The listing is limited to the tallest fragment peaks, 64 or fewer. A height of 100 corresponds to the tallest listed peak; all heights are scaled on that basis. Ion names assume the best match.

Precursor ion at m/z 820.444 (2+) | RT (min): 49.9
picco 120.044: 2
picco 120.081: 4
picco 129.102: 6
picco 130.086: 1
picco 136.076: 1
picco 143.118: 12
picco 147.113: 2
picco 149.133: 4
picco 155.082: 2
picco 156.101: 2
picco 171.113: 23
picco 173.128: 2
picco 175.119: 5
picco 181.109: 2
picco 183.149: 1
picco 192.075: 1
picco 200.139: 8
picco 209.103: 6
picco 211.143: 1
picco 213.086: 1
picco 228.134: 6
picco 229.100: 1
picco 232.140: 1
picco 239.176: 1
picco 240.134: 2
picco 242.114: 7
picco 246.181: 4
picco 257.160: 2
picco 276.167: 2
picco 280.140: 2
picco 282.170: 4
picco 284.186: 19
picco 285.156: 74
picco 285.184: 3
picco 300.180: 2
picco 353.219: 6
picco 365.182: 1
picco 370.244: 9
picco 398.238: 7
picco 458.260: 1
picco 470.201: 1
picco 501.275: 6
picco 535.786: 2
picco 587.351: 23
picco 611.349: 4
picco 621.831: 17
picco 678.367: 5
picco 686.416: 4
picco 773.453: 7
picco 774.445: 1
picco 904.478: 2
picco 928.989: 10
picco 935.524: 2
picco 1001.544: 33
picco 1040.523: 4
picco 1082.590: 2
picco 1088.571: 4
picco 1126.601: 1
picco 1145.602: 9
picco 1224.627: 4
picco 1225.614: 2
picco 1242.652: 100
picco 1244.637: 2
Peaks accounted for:
175.119: y1
276.167: y2
587.351: y5
686.416: y6
773.453: y7
904.478: y8
1001.544: y9
501.275: y9(2+)
1088.571: y10
1145.602: y11
1242.652: y12
621.831: y12(2+)
678.367: y13(2+)
171.113: b2
285.156: b3
398.238: b4
535.786: y10-18(2+)
1224.627: y12-18
1225.614: y12-17
143.118: a2
257.160: a3
370.244: a4
155.082: int PG
183.149: int LP-28
200.139: int LN-28
211.143: int LP
228.134: int LN
229.100: int PM
242.114: int PGS
Best match: GLNLPGSPMSVPTITR
Confidence: confident, 99%
Other possibilities: none in contention
Modifications: none | Molecular formula: C71H122N20O22S | Calculated monoisotopic mass: 1638.8763 Da | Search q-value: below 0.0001 | Observed mass: 1638.873 Da

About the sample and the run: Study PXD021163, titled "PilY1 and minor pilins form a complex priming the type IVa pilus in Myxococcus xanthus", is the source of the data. The sample originates from Myxococcus xanthus DK 1622. For digestion, trypsin was used. Spectra were acquired on Q Exactive.